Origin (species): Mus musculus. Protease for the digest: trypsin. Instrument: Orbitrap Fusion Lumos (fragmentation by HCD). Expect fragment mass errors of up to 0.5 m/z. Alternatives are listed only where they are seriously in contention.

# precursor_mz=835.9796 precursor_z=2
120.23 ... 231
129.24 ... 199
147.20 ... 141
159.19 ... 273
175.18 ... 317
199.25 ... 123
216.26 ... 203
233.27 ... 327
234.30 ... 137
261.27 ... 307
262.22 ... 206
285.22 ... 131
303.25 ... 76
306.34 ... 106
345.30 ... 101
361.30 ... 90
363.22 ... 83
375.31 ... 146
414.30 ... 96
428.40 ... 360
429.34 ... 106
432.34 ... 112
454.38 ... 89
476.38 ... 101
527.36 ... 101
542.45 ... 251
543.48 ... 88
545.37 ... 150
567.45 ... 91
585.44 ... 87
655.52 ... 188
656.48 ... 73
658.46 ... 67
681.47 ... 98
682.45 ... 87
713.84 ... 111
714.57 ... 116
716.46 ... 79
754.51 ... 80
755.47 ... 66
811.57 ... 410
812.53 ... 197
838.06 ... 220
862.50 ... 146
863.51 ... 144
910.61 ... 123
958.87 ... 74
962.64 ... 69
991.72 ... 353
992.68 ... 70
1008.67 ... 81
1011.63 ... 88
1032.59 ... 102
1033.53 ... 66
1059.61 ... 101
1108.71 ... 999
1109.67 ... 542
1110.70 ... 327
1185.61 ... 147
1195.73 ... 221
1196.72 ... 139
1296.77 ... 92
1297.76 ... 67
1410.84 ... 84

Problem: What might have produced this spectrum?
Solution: IFNTSPTVGVINPLAK 99%

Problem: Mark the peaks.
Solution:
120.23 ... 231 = immonium F
129.24 ... 199 = y1-H2O
147.20 ... 141 = y1
159.19 ... 273 = ?
175.18 ... 317 = ?
199.25 ... 123 = ?
216.26 ... 203 = ?
233.27 ... 327 = a2
234.30 ... 137 = ?
261.27 ... 307 = b2
262.22 ... 206 = ?
285.22 ... 131 = ?
303.25 ... 76 = ?
306.34 ... 106 = ?
345.30 ... 101 = ?
361.30 ... 90 = ?
363.22 ... 83 = ?
375.31 ... 146 = b3
414.30 ... 96 = ?
428.40 ... 360 = y4
429.34 ... 106 = y4 M+1
432.34 ... 112 = ?
454.38 ... 89 = ?
476.38 ... 101 = b4
527.36 ... 101 = ?
542.45 ... 251 = y5
543.48 ... 88 = y5 M+1
545.37 ... 150 = b5-H2O
567.45 ... 91 = ?
585.44 ... 87 = ?
655.52 ... 188 = y6
656.48 ... 73 = y6 M+1
658.46 ... 67 = ?
681.47 ... 98 = ?
682.45 ... 87 = ?
713.84 ... 111 = ?
714.57 ... 116 = ?
716.46 ... 79 = ?
754.51 ... 80 = y7
755.47 ... 66 = ?
811.57 ... 410 = y8
812.53 ... 197 = y8 M+1
838.06 ... 220 = ?
862.50 ... 146 = ?
863.51 ... 144 = ?
910.61 ... 123 = y9
958.87 ... 74 = ?
962.64 ... 69 = ?
991.72 ... 353 = ?
992.68 ... 70 = ?
1008.67 ... 81 = ?
1011.63 ... 88 = y10
1032.59 ... 102 = ?
1033.53 ... 66 = ?
1059.61 ... 101 = ?
1108.71 ... 999 = y11
1109.67 ... 542 = y11 M+1
1110.70 ... 327 = ?
1185.61 ... 147 = ?
1195.73 ... 221 = y12
1196.72 ... 139 = y12 M+1
1296.77 ... 92 = y13
1297.76 ... 67 = y13 M+1
1410.84 ... 84 = y14

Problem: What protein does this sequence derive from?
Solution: Family with sequence similarity 184, member A (Fam184a, E9PW83), residues 1034 to 1049.

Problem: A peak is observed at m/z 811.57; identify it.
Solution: Assignment for m/z 811.57: y8, i.e. the last 8 residues (GVINPLAK), charge 1+.